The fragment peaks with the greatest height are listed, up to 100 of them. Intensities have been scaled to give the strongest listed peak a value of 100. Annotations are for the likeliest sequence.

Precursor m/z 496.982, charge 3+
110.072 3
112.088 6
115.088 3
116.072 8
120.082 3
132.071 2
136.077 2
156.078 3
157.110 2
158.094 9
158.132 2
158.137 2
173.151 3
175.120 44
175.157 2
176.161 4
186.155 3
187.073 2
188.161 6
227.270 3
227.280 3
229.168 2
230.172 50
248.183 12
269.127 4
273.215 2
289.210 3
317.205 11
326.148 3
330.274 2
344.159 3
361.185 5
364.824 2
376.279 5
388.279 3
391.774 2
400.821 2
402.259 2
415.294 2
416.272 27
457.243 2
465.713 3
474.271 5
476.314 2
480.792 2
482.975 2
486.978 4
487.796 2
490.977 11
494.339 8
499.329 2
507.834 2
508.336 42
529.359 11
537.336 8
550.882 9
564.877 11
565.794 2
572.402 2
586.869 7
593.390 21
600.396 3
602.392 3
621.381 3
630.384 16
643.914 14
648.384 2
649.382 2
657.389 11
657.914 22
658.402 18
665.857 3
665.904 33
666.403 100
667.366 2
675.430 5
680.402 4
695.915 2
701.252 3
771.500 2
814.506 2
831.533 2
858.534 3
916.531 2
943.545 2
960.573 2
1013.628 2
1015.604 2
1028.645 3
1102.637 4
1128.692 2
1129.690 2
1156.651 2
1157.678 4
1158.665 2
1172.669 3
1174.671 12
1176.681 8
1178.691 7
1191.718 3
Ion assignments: imm(R-NH3) (112.088) | y1-H2O (157.110) | y1-NH3 (158.094) | y1 (175.120) | intact tag (230.172) | a1 (289.210) | b1 (317.205) | y3-NH3 (344.159) | y3 (361.185) | a2 (388.279) | b2 (416.272) | y4-NH3 (457.243) | y4 (474.271) | y6^2+ (480.792) | prec-H2O^3+ (490.977) | b5-H2O^2+ (499.329) | b5^2+ (508.336) | b3 (529.359) | y7^2+ (537.336) | b6^2+ (564.877) | y8^2+ (586.869) | b7^2+ (593.390) | internal LEK[TMT6plex] (600.396) | b8^2+ (657.914) | b4 (658.402) | y5-NH3 (814.506) | y5 (831.533) | y6-NH3 (943.545) | y6 (960.573)
Rank 1: [TMT6plex]-SVLEK[TMT6plex]LGER
Assignment confidence: confident
Modifications: a TMT 6/10/11-plex tag on the N-terminus and a TMT 6/10/11-plex tag on K5
Chemical formula: C60[13C]8H119N15[15N]2O19
Calculated mass: 1487.9077 Da
From protein: Microtubule-associated protein 4 (MAP4, P27816)
Location: 643-651
Organism: Homo sapiens

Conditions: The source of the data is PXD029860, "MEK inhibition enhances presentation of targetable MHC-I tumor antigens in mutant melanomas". Derived from Homo sapiens. MHC-I peptide immunoprecipitation from melanoma cell lines treated with MEK inhibitors (binimetinib or trametinib), multiplexed quantitative LC-MS/MS on Orbitrap Q Exactive HF-X or Orbitrap Exploris 480. The protease here was trypsin. The instrument in this experiment was Orbitrap Exploris 480; ions were fragmented by HCD.